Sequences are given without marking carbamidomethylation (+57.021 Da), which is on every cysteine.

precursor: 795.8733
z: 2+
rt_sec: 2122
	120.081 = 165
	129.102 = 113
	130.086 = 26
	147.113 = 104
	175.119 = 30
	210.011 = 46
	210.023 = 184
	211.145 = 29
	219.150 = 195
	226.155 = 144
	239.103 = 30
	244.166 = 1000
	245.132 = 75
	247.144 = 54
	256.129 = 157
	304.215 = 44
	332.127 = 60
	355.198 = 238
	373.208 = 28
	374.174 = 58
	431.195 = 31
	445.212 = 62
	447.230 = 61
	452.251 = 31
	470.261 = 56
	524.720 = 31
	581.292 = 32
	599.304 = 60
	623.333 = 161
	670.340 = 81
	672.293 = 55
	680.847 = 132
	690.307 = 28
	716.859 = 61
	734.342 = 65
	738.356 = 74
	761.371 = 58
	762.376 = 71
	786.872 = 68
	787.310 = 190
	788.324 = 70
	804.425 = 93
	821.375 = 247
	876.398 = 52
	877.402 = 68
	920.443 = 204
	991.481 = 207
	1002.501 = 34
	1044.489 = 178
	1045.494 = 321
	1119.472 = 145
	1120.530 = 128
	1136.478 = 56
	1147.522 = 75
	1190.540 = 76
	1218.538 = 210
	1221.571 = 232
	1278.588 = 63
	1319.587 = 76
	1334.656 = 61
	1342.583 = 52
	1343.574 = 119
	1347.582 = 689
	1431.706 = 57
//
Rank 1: DDDGRLN(+0.98)NFAVEPK
Chance of being right: 99%
Theoretical neutral mass: 1589.7322 Da | Precursor error: -0.1 ppm | Backbone bonds with an ion: 10 of 13
Peak assignments: 244.166 is y2+; 1347.582 is b12+; 355.198 is y3-H2O+; 1218.538 is b11+; 120.081 is immonium F; 623.333 is y11++; 1119.472 is b10+; 226.155 is y2-H2O+; 680.847 is y12++; 129.102 is y1-H2O+; 147.113 is y1+; 804.425 is y7+; 1190.540 is a11+; 1319.587 is a12+; 738.356 is y13++; 786.872 is precursor-H2O++; 672.293 is b6+; 524.720 is b9++; 373.208 is y3+; 130.086 is y1-NH3+

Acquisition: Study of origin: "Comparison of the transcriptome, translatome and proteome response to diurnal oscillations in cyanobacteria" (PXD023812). Sample origin: Synechocystis sp. PCC 6803 substr. GT-I. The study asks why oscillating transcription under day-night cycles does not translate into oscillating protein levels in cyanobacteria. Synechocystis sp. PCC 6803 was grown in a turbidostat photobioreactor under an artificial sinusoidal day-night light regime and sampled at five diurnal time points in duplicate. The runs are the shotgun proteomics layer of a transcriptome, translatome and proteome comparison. Recorded for this sample: strain: PCC 6803 substrain GT-I; material: cells; medium: BG-11; setting: turbidostat photobioreactor, artificial day-night light regime, 7% CO2. Protease used: trypsin. Run on Q Exactive HF, fragmented with HCD.